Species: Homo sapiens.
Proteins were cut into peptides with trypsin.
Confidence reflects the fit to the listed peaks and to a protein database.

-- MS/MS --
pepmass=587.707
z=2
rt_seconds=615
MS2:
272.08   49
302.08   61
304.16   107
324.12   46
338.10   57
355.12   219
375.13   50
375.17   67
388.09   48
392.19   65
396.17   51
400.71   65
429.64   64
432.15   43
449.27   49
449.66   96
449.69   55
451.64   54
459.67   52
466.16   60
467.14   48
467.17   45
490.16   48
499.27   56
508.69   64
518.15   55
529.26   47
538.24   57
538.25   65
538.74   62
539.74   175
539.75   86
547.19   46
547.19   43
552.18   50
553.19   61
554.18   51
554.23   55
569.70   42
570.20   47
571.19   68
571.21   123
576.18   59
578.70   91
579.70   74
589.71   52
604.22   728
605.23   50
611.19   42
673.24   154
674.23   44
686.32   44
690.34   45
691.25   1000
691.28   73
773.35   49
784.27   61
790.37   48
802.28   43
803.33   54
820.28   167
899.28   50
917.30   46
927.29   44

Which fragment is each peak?
| m/z | ion |
|---|---|
| 304.16 | y2+ |
| 338.10 | b3-NH3+ |
| 355.12 | b3+ |
| 388.09 | int(SGY(+79.97)) |
| 466.16 | b4-H2O+ |
| 467.14 | b4-NH3+ |
| 547.19 | y3+ |
| 553.19 | b5-H2O+ |
| 554.18 | b5-NH3+ |
| 571.19 | b5+ |
| 578.70 | p-H2O++ |
| 604.22 | y4+ |
| 611.19 | b6-NH3+ |
| 673.24 | y5-H2O+ |
| 691.25 | y5+ |
| 802.28 | y6-H2O+ |
| 820.28 | y6+ |
| 917.30 | y7-NH3+ |

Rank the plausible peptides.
{"(-17.03)-QENESGY(+79.97)ER": "99%"}

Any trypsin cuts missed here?
Missed sites: 0.

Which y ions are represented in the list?
y2, y3, y4, y5 and y6.

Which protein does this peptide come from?
Heterogeneous nuclear ribonucleoprotein U-like protein 1 (HNRNPUL1, Q9BUJ2), residues 118 to 126.

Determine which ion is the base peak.
The annotation at m/z 691.25 is y5+, which stands for the last 5 residues (SGYER), charge 1+.